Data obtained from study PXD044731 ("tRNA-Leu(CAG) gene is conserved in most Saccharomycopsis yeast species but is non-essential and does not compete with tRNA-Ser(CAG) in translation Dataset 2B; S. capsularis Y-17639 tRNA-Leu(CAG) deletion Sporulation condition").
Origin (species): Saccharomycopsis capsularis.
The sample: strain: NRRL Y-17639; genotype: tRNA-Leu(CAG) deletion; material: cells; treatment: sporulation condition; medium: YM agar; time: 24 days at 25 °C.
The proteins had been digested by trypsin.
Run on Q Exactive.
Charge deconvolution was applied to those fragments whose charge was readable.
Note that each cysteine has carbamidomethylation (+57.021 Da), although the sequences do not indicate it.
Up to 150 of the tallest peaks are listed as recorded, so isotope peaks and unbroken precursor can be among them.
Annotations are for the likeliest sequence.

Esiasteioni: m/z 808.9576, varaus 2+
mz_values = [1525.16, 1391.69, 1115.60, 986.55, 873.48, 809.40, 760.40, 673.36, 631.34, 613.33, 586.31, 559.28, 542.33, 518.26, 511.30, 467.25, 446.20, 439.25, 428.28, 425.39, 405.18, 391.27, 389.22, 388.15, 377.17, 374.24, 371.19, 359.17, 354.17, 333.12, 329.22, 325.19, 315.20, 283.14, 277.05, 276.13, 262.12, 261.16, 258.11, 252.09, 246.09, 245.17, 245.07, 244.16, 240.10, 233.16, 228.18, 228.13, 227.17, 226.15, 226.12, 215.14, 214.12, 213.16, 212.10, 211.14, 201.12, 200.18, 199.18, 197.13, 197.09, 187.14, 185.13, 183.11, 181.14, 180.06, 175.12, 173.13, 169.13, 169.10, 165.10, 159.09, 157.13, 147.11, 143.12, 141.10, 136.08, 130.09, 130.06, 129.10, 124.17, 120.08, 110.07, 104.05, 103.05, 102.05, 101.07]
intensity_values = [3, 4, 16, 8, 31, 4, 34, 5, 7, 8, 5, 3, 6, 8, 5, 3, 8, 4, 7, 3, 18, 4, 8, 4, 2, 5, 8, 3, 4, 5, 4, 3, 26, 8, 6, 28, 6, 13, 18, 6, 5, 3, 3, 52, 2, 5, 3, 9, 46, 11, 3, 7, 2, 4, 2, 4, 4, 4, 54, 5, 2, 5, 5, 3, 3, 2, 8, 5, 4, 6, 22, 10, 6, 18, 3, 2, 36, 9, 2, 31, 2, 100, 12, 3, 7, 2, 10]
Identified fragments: 147.11 = y1, 244.16 = y2, 315.20 = y3, 428.28 = y4, 542.33 = y5, 673.36 = y6, 760.40 = y7, 873.48 = y8, 1115.60 = y10, 227.17 = b2, 374.24 = b3, 631.34 = b5, 129.10 = y1-H2O, 130.09 = y1-NH3, 226.15 = y2-H2O, 613.33 = b5-H2O, 199.18 = a2, 141.10 = int(AP-CO), 157.13 = int(IA-CO), 169.10 = int(AP), 173.13 = int(IS-CO), 183.11 = int(IS-H2O), 185.13 = int(IA), 201.12 = int(IS), 228.13 = int(NI), 233.16 = int(LF-CO), 240.10 = int(QE-H2O), 246.09 = int(MN), 258.11 = int(QE), 261.16 = int(LF), 276.13 = int(FQ), 333.12 = int(SMN), 359.17 = int(MNI), 371.19 = int(QEL), 389.22 = int(LFQ), 405.18 = int(FQE), 446.20 = int(ISMN), 518.26 = int(LFQE), 101.07 = immonium Q, 102.05 = immonium E, 104.05 = immonium M, 120.08 = immonium F, 200.18 = a2 M+1, 228.18 = b2 M+1, 245.17 = y2 M+1
Best hit: LLFQELISMNIAPK
Assignment confidence: confident
Modified residues: none | Monoisotopic mass: 1615.9008 Da | Share of listed intensity explained: 73% | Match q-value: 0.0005 | From protein: DNA-directed RNA polymerase subunit beta (DASC09_016880, A0AAV5QJP5) | Residues whose order the peaks leave open: none